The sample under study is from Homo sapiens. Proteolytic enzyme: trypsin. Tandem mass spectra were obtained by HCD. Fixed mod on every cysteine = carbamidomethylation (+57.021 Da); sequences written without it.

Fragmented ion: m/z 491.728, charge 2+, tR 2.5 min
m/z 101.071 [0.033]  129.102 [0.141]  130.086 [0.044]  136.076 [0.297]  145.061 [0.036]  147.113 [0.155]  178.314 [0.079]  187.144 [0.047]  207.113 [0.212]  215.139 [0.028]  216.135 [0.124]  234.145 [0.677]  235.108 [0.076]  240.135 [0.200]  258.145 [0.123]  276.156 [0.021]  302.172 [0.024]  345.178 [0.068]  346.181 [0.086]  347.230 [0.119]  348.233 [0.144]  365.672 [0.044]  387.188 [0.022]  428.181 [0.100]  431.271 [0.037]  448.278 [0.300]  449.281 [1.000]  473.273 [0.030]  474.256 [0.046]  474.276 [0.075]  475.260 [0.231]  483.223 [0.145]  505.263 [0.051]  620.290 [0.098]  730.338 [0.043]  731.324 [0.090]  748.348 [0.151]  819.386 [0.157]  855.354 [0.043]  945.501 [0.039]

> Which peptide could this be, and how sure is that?
YAQDTQEK, 99%

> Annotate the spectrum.
Imm-Q 101.071 | y1-18 129.102 | y1-17 130.086 | Imm-Y 136.076 | y1 147.113 | a2 207.113 | b2 235.108 | y2-18 258.145 | y2 276.156 | y6-18(2+) 365.672 | y3-17 387.188 | y4 505.263 | y5 620.290 | y6-18 730.338 | y6-17 731.324 | y6 748.348 | y7 819.386

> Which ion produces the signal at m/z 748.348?
Ion: y6. m/z: 748.348. Corresponds to the last 6 residues (QDTQEK), charge 1+.

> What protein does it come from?
Apolipoprotein A-IV (APOA4, P06727), residues 226 to 233.

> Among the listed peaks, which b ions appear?
b2.